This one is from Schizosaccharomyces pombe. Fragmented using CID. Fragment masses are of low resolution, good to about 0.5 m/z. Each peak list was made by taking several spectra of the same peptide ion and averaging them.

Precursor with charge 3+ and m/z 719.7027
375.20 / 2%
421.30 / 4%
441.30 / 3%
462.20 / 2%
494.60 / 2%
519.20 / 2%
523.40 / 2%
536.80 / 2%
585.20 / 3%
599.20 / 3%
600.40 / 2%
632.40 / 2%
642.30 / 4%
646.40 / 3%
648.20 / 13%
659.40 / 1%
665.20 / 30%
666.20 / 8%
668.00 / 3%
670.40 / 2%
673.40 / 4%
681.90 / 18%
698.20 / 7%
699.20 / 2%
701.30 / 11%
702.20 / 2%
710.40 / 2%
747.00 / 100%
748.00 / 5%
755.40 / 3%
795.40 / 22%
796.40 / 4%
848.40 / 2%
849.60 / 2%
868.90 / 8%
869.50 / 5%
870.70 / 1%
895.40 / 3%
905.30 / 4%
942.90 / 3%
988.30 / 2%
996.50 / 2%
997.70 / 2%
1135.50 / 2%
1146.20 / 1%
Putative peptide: YEQPFPLLM(ox)QVFGEITTK [0.99]
Calculated monoisotopic mass: 2156.0864 Da
Explained intensity: 73%
Protein: Vacuolar basic amino acid transporter vsb1 (vsb1, Q09764)
Protein's organism: Schizosaccharomyces pombe
Order not fixed by the main ion series: Y1-Q3, P4-F5, G13-E14, I15-K18
Labelled peaks:
y13(2+) 747.00
b5 665.20
y7 795.40
b11(2+) 681.90
y6 or b5-NH3 648.20
y15(2+) 868.90
b5 13C 666.20
y12(2+) 698.20
b3 421.30
y7 13C 796.40
y10(2+) 585.20
b12(2+) 755.40
y4 462.20
b10(2+) 632.40
b9 1135.50